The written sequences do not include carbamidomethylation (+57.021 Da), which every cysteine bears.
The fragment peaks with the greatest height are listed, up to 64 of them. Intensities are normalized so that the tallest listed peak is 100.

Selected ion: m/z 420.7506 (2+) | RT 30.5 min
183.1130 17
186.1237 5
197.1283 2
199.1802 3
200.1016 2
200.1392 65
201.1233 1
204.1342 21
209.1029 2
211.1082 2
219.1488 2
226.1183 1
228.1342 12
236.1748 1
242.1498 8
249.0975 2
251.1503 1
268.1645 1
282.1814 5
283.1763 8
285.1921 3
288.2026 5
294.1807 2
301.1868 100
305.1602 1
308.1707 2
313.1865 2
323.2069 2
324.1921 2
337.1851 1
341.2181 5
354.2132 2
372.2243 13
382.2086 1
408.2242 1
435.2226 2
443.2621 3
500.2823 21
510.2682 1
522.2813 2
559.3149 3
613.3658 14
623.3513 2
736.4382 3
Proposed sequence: NLLGAAPGK 99%
Elemental formula: C37H65N11O11
Error: +0.2 ppm
Backbone bonds with an ion: 6 of 8
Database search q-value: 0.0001
Taxon: Leishmania mexicana
Annotation: y3+ (301.1868), a2+ (200.1392), y2+ (204.1342), y6+ (500.2823), y7+ (613.3658), y4+ (372.2243), b2+ (228.1342), y3-H2O+ (283.1763), LGA internal (242.1498), y2-H2O+ (186.1237), b3+ (341.2181), y5+ (443.2621), y4-H2O+ (354.2132), b3-H2O+ (323.2069), GAA internal (200.1016), b2-NH3+ (211.1082), b3-NH3+ (324.1921), LGAA internal (313.1865), APG internal (226.1183)

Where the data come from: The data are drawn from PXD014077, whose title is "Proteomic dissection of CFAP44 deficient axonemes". Material from Leishmania mexicana MHOM/GT/2001/U1103 was analysed. Conditions of this sample: strain: MHOM/GT/2001/U1103 Cas9 T7; material: flagellar skeletons (axonemes) of promastigotes; genotype: parental (Cas9 T7); extract: detergent- and salt-insoluble flagellar skeleton fraction. Cleavage enzyme: trypsin. Run on Q Exactive, fragmented with HCD.